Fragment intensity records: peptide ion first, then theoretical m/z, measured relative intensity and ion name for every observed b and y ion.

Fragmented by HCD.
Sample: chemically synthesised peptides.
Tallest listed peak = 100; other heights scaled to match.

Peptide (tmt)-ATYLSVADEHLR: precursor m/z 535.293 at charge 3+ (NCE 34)
565.318   100 b3
740.369   93 y6
765.434   62 b5
669.331   51 y5
678.402   48 b4
554.305   37 y4
926.469   34 y8
402.255   29 b2
839.437   25 y7
370.688   22 y6(2+)
425.262   20 y3
175.119   19 y1
288.203   12 y2
420.222   9 y7(2+)
301.207   7 b1
335.169   7 y5(2+)
864.503   5 b6
463.738   4 y8(2+)
213.135   3 y3(2+)
277.656   3 y4(2+)
1050.567   3 b8
1039.553   2 y9
1179.609   2 b9
658.838   1 b10(2+)

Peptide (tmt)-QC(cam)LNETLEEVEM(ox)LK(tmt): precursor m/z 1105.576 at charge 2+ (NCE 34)
376.276   100 y1
358.229   75 b1
874.429   60 b5
518.259   51 b2
631.344   44 b3
745.386   41 b4
489.360   39 y2
975.477   38 b6
1217.603   30 b8
1088.561   28 b7
636.395   26 y3
1346.646   25 b9
1445.714   21 b10
765.438   20 y4
864.506   17 y5
993.549   17 y6
1122.591   12 y7
1574.757   8 b11
1235.675   6 y8
1336.723   6 y9
1579.809   5 y11

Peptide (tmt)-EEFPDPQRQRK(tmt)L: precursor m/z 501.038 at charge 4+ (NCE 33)
385.582   100 y7(3+)
847.404   10 b5
488.255   4 b2
505.298   2 y10(3+)
635.324   2 b3
359.213   1 b1
577.870   1 y7(2+)

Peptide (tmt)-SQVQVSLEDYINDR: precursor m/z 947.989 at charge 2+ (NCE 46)
445.261   100 b2
175.119   97 y1
317.202   65 b1
672.388   57 b4
544.329   48 b3
680.336   44 y5
771.456   15 b5
290.146   12 y2
858.488   11 b6
404.189   9 y3
795.363   7 y6
1124.522   3 y9
1215.642   3 b9
924.406   2 y7
971.572   2 b7
1037.490   1 y8
1223.590   1 y10

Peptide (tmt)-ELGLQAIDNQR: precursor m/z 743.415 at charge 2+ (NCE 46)
529.318   100 b3
359.213   87 b1
417.220   78 y3
175.119   62 y1
642.402   48 b4
770.461   37 b5
472.297   31 b2
303.178   13 y2
841.498   11 b6
532.247   7 y4
716.369   6 y6
1014.533   4 y9
1127.617   4 y10
645.331   3 y5
844.427   2 y7
957.511   1 y8
1069.609   1 b8

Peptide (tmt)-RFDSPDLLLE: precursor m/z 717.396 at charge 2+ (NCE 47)
474.243   100 b6(2+)
947.478   84 b6
648.367   33 b3
148.060   10 y1
386.271   8 b1
1060.562   7 b7
261.145   5 y2
416.729   5 b5(2+)
530.785   5 b7(2+)
735.399   5 b4
533.340   3 b2
832.451   3 b5

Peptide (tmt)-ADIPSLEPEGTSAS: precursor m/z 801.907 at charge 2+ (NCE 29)
955.530   100 b7
648.284   25 y7
529.318   20 b3
826.487   15 b6
416.234   8 b2
1181.625   7 b9
713.403   6 b5
1238.647   4 b10
1339.694   3 b11
264.119   2 y3
422.188   2 y5
1074.495   2 y11
365.167   1 y4
626.371   1 b4
777.326   1 y8

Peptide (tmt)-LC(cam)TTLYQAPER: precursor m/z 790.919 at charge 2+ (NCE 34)
175.119   100 y1
818.464   94 b5
343.254   90 b1
1238.583   56 y10
705.380   50 b4
1109.586   45 b7
981.528   44 b6
401.214   43 y3
503.285   37 b2
1180.623   36 b8
763.373   32 y6
977.505   28 y8
472.251   27 y4
604.333   24 b3
1078.553   23 y9
876.457   20 y7
600.310   18 y5
1406.719   7 b10
304.162   3 y2

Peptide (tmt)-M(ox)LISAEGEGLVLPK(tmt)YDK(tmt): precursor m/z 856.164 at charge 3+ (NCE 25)
1108.677   100 y5
554.842   83 y5(2+)
1096.108   81 b16(2+)
376.276   55 y1
611.384   54 y6(2+)
982.559   39 y14(2+)
1221.761   30 y6
1095.643   29 y16(2+)
745.971   26 y9(2+)
839.003   26 y11(2+)
1133.571   25 b9
603.374   24 b3
1039.101   23 y15(2+)
890.485   18 b6
1458.807   17 b12
1246.655   16 b10
1076.550   14 b8
377.206   13 b1
660.918   12 y7(2+)
939.043   11 y13(2+)
490.290   9 b2
654.366   8 y3
761.443   8 b5
903.524   8 y12(2+)
491.303   7 y2
690.406   7 b4
1320.829   7 y7
1038.594   6 b15(2+)
810.492   5 y10(2+)
717.460   4 y8(2+)
947.507   4 b7
1011.624   4 y4

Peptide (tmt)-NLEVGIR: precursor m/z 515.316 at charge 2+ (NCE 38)
175.119   100 y1
586.340   72 b3
742.430   54 b5
444.293   52 y4
344.213   35 b1
457.297   27 b2
685.408   18 b4
686.420   15 y6
345.224   11 y3
855.514   10 b6
573.336   8 y5
288.203   4 y2
343.713   1 y6(2+)

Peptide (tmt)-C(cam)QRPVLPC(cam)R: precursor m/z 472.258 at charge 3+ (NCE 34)
337.684   100 b3(2+)
492.287   95 b6(2+)
741.408   86 y6
175.119   74 y1
432.202   59 y3
620.828   47 b8(2+)
545.286   41 y4
435.745   31 b5(2+)
390.201   25 b1
518.259   16 b2
644.355   14 y5
371.207   12 y6(2+)
513.287   11 y8(2+)
540.813   9 b7(2+)
216.605   6 y3(2+)
674.361   5 b3
273.147   4 y4(2+)
386.210   4 b4(2+)
449.258   4 y7(2+)